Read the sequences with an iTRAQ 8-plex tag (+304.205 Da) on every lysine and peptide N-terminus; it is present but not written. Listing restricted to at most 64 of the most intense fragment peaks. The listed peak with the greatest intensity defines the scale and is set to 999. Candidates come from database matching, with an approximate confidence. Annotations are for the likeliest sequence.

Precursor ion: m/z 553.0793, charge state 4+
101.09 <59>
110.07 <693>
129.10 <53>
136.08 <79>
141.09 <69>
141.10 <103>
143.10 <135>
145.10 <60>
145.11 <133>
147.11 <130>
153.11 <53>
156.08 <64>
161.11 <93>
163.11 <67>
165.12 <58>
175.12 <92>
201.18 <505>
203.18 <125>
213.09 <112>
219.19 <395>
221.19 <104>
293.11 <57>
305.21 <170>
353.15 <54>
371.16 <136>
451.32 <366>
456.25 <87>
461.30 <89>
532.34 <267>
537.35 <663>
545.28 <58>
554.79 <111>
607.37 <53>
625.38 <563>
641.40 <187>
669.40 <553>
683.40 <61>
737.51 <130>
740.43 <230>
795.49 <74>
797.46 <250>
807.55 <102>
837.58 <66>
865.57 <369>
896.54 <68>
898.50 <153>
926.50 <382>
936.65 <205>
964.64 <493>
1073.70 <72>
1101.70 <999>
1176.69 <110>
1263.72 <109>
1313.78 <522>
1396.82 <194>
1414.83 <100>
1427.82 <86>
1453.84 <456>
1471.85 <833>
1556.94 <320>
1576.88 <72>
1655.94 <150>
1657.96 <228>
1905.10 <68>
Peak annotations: 451.32 -> y1 +K | 625.38 -> y3 +SS | 795.49 -> y5 +GI | 896.54 -> y6 +T | 737.51 -> b1 +K | 865.57 -> b2 +Q | 964.64 -> b3 +V | 1101.70 -> b4 +H | 1313.78 -> b6 +PD | 1414.83 -> b7 +T | 1471.85 -> b8 +G | 607.37 -> y3-H2O | 1396.82 -> b7-H2O | 1453.84 -> b8-H2O | 837.58 -> a2 | 936.65 -> a3 | 1073.70 -> a4 | 213.09 -> int. PD | 371.16 -> int. PDTG | 110.07 -> Imm-H | 305.21 -> intact tag
Candidate: KQVHPDTGISSK
Match probability: 0.99
Mods: only the fixed ones | Calculated mass: 2208.2994 Da | Matched intensity: 49% | Backbone bonds with an ion: 9 of 11

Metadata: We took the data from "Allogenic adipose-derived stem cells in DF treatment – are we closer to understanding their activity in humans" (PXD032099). Sampled organism(s): Homo sapiens. A non-randomized clinical trial compared topical allogeneic adipose-derived stem cells in fibrin gel with fibrin gel alone for neuropathic diabetic foot ulcers. Wound scrapings from a subset of patients in each group were collected before (day 0) and one week after (day 7) application and profiled by iTRAQ proteomics to find proteins linked to healing. Sample conditions: material: wound scraping; clinical group: neuropathic diabetic foot ulcer. The protease here was trypsin. These spectra were measured on Q Exactive. Where isotope peaks gave a fragment's charge, it was converted to its singly charged m/z.